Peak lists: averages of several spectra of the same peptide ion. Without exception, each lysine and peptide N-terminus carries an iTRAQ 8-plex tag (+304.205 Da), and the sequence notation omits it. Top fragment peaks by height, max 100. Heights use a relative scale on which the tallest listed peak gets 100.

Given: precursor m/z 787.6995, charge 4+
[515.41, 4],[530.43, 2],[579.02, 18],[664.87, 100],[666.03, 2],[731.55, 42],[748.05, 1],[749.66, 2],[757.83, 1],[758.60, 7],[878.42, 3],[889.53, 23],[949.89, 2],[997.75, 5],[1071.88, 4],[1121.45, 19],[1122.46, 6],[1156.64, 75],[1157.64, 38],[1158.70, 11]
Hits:
#1 EDEAEGADILLVKPGLPYLDIIR (90%)
Mods: only the fixed ones
Chemical formula: C129[13C]14H235N33[15N]2O43
Calculated mass: 3146.7688 Da
Explained intensity: 51%
Bonds covered: 5 of 22
Protein: Delta-aminolevulinic acid dehydratase 1, chloroplastic (HEMB1, Q9SFH9)
Location: 339-361
Species: Arabidopsis thaliana
Order not fixed by the main ion series: E1-E5, G6-A7, I9-K13, P14-L16, P17-R23
Peak annotations: 1156.64 -> y10 | 1157.64 -> y10 M+1 | 889.53 -> y7 | 1121.45 -> b8 | 579.02 -> y10++ | 1122.46 -> b8 M+1 | 1071.88 -> y16++ | 878.42 -> b5

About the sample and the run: The sample was taken from Arabidopsis thaliana. For these spectra the fragmentation method was CID. Low-resolution MS/MS; allow 0.5 m/z on fragment masses.